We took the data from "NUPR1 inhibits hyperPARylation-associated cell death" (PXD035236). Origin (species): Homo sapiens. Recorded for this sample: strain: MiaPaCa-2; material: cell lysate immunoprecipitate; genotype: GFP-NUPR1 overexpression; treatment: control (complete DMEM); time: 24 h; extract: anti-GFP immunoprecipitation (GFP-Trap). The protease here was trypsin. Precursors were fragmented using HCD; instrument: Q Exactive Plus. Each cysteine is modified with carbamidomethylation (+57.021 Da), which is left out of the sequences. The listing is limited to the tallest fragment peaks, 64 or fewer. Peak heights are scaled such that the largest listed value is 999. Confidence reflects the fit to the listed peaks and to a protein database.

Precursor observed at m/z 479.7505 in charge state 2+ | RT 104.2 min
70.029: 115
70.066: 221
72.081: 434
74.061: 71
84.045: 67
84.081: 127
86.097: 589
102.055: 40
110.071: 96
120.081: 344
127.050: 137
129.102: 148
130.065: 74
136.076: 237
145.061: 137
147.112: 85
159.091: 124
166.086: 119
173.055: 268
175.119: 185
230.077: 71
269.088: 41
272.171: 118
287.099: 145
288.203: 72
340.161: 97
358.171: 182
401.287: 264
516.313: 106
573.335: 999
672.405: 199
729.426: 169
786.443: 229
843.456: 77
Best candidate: N(+0.98)GGGVGDILR (confidence 98%)
Mods: deamidation on N1 | Intensity explained: 61% | Bond coverage: 8 of 9 | Source protein: Inositol 1,4,5-trisphosphate-gated calcium channel ITPR3 (ITPR3, Q14573) | Position in protein: 2472-2481 | Species: Homo sapiens | Stretches of unproven order: N1-G2
Annotated peaks: 72.08 is V immonium, 86.10 is L/I immonium, 145.06 is a2+, 173.06 is b2+, 175.12 is y1+, 230.08 is b3+, 269.09 is b4-H2O+, 287.10 is b4+, 288.20 is y2+, 401.29 is y3+, 516.31 is y4+, 573.34 is y5+, 672.41 is y6+, 729.43 is y7+, 786.44 is y8+